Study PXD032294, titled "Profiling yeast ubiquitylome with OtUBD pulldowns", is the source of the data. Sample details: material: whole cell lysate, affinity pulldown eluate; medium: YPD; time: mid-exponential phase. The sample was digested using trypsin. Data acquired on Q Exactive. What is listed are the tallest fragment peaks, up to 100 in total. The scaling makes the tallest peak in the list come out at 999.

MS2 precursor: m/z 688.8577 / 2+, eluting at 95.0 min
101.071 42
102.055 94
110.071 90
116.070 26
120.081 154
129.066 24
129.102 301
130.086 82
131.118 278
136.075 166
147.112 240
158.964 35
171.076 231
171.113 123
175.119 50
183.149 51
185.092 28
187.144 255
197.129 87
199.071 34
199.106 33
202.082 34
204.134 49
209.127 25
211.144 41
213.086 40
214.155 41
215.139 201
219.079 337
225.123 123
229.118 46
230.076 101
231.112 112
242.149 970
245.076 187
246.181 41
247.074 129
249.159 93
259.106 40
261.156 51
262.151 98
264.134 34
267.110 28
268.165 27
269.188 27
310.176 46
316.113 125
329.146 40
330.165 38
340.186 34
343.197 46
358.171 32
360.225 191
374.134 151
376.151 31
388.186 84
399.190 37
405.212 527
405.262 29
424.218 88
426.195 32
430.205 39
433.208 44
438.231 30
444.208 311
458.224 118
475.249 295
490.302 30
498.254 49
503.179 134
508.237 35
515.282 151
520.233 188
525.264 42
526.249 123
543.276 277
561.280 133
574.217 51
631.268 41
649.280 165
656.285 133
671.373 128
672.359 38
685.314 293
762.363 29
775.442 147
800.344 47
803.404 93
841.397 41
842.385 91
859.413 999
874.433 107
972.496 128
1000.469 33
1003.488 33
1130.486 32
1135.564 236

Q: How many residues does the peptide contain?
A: 12 residues in total.

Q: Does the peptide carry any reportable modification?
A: No modification to report.

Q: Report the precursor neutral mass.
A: 1375.701 Da, where the mass equals 2 times (m/z − 1.00728).

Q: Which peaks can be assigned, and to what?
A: 859.413 [y8+], 242.149 [b2+], 405.212 [b3+], 444.208 [int. IESN], 129.102 [y1-H2O+], 147.112 [y1+], 1135.564 [y10+], 520.233 [y5+], 136.075 [imm(Y)], 649.280 [y6+], 656.285 [int. PIESND], 972.496 [y9+], 225.123 [b2-NH3+], 102.055 [imm(E)], 842.385 [y8-NH3+], 388.186 [b3-NH3+], 130.086 [y1-NH3+], 204.134 [y2+], 433.208 [y4+], 101.071 [imm(Q)], 631.268 [y6-H2O+], 214.155 [a2+], 841.397 [y8-H2O+], 430.205 [y8++], 330.165 [int. IES], 340.186 [int. PIE], 762.363 [y7+]

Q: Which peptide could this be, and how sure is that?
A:
1. LQYLPIESNDGK (confidence 99%)